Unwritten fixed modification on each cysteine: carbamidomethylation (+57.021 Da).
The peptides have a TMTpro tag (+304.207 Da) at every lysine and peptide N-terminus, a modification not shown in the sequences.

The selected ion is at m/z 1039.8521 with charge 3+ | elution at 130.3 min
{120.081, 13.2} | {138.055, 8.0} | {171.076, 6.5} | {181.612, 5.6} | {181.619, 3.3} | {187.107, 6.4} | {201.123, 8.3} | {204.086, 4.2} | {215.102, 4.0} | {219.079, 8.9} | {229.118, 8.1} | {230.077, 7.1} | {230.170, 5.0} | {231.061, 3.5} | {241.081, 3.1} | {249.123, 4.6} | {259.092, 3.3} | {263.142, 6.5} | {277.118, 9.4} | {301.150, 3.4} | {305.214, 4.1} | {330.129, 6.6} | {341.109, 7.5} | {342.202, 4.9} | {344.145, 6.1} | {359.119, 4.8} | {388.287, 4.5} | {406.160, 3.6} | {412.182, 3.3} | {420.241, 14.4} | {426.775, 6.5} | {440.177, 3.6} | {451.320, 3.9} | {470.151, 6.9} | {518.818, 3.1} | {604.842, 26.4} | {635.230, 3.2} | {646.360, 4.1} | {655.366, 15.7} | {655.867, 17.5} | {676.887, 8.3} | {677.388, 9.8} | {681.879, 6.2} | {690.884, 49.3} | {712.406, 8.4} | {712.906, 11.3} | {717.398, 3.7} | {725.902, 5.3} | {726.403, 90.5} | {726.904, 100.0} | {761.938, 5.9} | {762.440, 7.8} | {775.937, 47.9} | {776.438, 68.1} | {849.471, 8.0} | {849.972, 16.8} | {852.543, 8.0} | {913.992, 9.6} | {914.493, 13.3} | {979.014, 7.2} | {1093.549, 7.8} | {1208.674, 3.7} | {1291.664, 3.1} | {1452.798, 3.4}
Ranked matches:
1) DKPSGDTAAVFEEGGDVDDLLDMI - highly likely
Mods: only the fixed ones
Molecular formula: C122[13C]14H215N27[15N]4O49S
Calculated monoisotopic mass: 3116.5357 Da
Precursor mass error: -0.4 ppm
Bonds covered: 11 of 23
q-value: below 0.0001
Species: Homo sapiens
Precursor neutral mass: 3116.534 Da
Ions assigned:
{120.081, 13.2} "F immonium" | {138.055, 8.0} "none" | {171.076, 6.5} "none" | {181.612, 5.6} "none" | {181.619, 3.3} "none" | {187.107, 6.4} "internal DV-28" | {201.123, 8.3} "internal DL-28" | {204.086, 4.2} "none" | {215.102, 4.0} "internal DV" | {219.079, 8.9} "none" | {229.118, 8.1} "internal DL" | {230.077, 7.1} "internal GGD" | {230.170, 5.0} "none" | {231.061, 3.5} "internal DD" | {241.081, 3.1} "internal EE-18" | {249.123, 4.6} "internal FE-28" | {259.092, 3.3} "internal EE" | {263.142, 6.5} "y2" | {277.118, 9.4} "internal FE" | {301.150, 3.4} "none" | {305.214, 4.1} "whole tag" | {330.129, 6.6} "internal DVD" | {341.109, 7.5} "none" | {342.202, 4.9} "internal DLL" | {344.145, 6.1} "internal DDL" | {359.119, 4.8} "internal EGGD" | {388.287, 4.5} "none" | {406.160, 3.6} "internal FEE" | {412.182, 3.3} "none" | {420.241, 14.4} "b1" | {426.775, 6.5} "b2^2+" | {440.177, 3.6} "none" | {451.320, 3.9} "none" | {470.151, 6.9} "none" | {518.818, 3.1} "b4^2+" | {604.842, 26.4} "b6^2+" | {635.230, 3.2} "none" | {646.360, 4.1} "b7-18^2+" | {655.366, 15.7} "b7^2+" | {655.867, 17.5} "b7^2+ isotope" | {676.887, 8.3} "none" | {677.388, 9.8} "none" | {681.879, 6.2} "b8-18^2+" | {690.884, 49.3} "b8^2+" | {712.406, 8.4} "none" | {712.906, 11.3} "none" | {717.398, 3.7} "b9-18^2+" | {725.902, 5.3} "none" | {726.403, 90.5} "b9^2+" | {726.904, 100.0} "b9^2+ isotope" | {761.938, 5.9} "none" | {762.440, 7.8} "none" | {775.937, 47.9} "b10^2+" | {776.438, 68.1} "b10^2+ isotope" | {849.471, 8.0} "b11^2+" | {849.972, 16.8} "none" | {852.543, 8.0} "b2" | {913.992, 9.6} "b12^2+" | {914.493, 13.3} "b12^2+ isotope" | {979.014, 7.2} "none" | {1093.549, 7.8} "none" | {1208.674, 3.7} "b6" | {1291.664, 3.1} "none" | {1452.798, 3.4} "none"

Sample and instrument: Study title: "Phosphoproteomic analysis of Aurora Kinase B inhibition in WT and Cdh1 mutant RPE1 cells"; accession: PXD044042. In terms of species, the sample is from Homo sapiens. Sample details: strain: RPE1; material: cells; tmt mix: wild type and Cdh1 mutant, barasertib and untreated. The proteins were cleaved with trypsin. Spectra from Orbitrap Eclipse, fragmentation method HCD.